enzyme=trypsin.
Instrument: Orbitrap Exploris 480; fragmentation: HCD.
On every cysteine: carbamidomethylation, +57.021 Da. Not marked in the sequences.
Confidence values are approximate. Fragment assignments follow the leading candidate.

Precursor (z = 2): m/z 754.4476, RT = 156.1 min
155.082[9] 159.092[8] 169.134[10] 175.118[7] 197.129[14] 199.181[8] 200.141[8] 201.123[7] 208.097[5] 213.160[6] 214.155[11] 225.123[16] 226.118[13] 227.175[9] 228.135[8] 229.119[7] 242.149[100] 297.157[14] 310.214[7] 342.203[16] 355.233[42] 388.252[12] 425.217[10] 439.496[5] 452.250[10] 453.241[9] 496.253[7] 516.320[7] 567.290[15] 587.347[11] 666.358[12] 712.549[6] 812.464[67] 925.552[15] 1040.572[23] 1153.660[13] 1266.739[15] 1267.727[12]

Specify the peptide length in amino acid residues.
The peptide is 14 residues long.

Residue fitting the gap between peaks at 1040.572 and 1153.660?
A difference of 113.088 is observed; it matches leucine or isoleucine (L/I), residue mass 113.084.

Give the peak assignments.
y_4 388.252, y_5 516.320, y_6 587.347, y_8 812.464, y_9 925.552, y_10 1040.572, y_11 1153.660, y_12 1266.739, b_2 242.149, b_3 355.233, b_2-NH3 225.123, a_2 214.155, LL-CO internal 199.181, LD-CO internal 201.123, PQ internal 226.118, LL internal 227.175, LD internal 229.119, PQA internal 297.157, LLD internal 342.203, PQAQA internal 496.253, PQAQAA internal 567.290

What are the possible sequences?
{"LQLLDLPQAQAAVK": "99%"}

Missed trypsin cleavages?
It has none.

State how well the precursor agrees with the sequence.
Theory gives m/z 754.4458; the error is then +2.4 ppm.

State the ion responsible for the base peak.
At m/z 242.149 the ion is b_2, which denotes the first 2 residues (LQ), charge 1+.